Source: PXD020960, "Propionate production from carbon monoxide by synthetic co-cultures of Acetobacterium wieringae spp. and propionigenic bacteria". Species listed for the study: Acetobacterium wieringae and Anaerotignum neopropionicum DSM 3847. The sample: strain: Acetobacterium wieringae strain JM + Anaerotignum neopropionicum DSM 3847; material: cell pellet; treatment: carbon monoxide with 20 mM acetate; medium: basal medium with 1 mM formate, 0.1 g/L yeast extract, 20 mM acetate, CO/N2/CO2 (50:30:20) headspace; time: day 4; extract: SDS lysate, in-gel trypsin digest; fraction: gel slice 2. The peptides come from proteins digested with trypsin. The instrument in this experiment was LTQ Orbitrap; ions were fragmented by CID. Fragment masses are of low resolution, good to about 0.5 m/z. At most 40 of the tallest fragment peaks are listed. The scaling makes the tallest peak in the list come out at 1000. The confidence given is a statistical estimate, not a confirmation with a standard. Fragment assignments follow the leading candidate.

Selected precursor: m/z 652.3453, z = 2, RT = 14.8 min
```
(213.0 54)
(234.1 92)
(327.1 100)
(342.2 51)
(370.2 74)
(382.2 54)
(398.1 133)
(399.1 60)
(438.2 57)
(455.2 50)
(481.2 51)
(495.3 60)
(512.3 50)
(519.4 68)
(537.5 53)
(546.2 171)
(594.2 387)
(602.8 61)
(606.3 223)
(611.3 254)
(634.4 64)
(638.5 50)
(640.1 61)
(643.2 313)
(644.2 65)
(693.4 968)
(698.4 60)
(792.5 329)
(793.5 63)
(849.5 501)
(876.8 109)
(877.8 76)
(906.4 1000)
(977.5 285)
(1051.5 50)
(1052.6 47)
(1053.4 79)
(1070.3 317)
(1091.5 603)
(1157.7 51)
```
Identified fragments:
234.1  y2 +SK
519.4  y5 +DAV
606.3  y6 +S
693.4  y7 +S
792.5  y8 +V
849.5  y9 +G
906.4  y10 +G
977.5  y11 +A
1091.5  y12 +N
546.2  y12++
602.8  y13++ +I
213.0  b2 +VI
327.1  b3 +N
398.1  b4 +A
455.2  b5 +G
512.3  b6 +G
611.3  b7 +V
698.4  b8 +S
1070.3  b12
1157.7  b13 +S
438.2  b5-NH3
495.3  b6-NH3
1053.4  b12-NH3
370.2  a4
643.2  prec-H2O++
793.5  y8 M+1
Top candidate: VINAGGVSSDAVSK (confidence 99%)
Modifications: none | Calculated mass: 1302.6779 Da | Precursor error: -1.5 ppm | Neutral mass: 1302.676 Da